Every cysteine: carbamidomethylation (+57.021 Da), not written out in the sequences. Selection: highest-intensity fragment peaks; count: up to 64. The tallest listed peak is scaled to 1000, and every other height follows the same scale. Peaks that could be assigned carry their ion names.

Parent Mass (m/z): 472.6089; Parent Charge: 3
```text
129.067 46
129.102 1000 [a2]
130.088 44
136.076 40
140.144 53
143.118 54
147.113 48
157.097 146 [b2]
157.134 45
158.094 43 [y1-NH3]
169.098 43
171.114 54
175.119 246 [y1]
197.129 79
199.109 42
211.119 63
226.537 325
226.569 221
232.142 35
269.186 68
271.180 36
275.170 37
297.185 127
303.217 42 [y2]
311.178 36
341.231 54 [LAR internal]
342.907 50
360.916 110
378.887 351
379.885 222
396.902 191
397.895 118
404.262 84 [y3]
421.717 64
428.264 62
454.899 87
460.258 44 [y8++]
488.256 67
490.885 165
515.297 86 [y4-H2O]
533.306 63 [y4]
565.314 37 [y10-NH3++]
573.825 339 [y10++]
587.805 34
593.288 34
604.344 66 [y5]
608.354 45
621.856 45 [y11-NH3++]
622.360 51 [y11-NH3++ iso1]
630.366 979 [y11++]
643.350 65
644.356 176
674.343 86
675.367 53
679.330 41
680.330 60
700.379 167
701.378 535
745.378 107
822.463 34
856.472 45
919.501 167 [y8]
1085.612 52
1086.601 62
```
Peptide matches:
1. GVLARPFAAETKR (confidence 99%)
Modified residues: none | Elemental formula: C63H106N20O17 | Monoisotopic mass: 1414.8045 Da | Intensity explained: 43% | Bonds covered: 8 of 12 | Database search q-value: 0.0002

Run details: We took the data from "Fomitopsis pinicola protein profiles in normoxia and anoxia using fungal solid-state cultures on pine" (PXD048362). Organism of origin: Fomitopsis pinicola. Protease used: trypsin. Instrument of acquisition: Orbitrap Exploris 480.